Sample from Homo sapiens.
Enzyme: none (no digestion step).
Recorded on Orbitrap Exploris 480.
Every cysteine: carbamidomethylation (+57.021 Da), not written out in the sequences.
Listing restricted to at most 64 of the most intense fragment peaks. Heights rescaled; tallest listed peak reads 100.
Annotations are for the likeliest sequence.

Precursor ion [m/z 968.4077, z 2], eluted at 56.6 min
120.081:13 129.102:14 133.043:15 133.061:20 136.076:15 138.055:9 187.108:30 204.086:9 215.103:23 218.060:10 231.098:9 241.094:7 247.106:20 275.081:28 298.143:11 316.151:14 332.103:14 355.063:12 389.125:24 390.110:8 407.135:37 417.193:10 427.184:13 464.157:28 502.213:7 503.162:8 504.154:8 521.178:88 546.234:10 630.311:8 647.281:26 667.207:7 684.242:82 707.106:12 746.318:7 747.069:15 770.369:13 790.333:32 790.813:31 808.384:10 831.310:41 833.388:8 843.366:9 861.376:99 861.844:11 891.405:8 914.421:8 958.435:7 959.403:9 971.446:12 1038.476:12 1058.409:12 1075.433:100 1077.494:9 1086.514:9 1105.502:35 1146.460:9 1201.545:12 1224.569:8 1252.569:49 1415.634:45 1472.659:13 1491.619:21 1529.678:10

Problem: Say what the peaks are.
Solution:
120.081  imm F
133.043  imm C(cam)
133.061  y1
136.076  imm Y
187.108  a2
215.103  b2
218.060  internal GC
231.098  internal TE
247.106  y3
275.081  internal GGC
298.143  b3-H2O
316.151  b3
332.103  internal GGCG
389.125  y4-H2O
390.110  y4-NH3
407.135  y4
417.193  internal GKCA
427.184  b4-H2O
464.157  y5
502.213  b5
504.154  y6-NH3
521.178  y6
630.311  b6
684.242  y7
746.318  y14 2+
831.310  y8
833.388  a8
843.366  b8-H2O
861.376  b8
958.435  b9
959.403  prec-H2O 2+
1058.409  y10-NH3
1075.433  y10
1105.502  b10
1146.460  y11
1224.569  a11
1252.569  b11
1415.634  b12
1472.659  b13
1491.619  y14
1529.678  b14

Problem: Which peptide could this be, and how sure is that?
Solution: DVTEGKCAPFFYGGCGGN [firm, 99%]

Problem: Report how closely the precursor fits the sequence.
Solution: The error is +4.2 ppm, given a calculated m/z of 968.4036.

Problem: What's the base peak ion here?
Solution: The ion y10 accounts for m/z 1075.433: the last 10 residues (PFFYGGCGGN), charge 1+.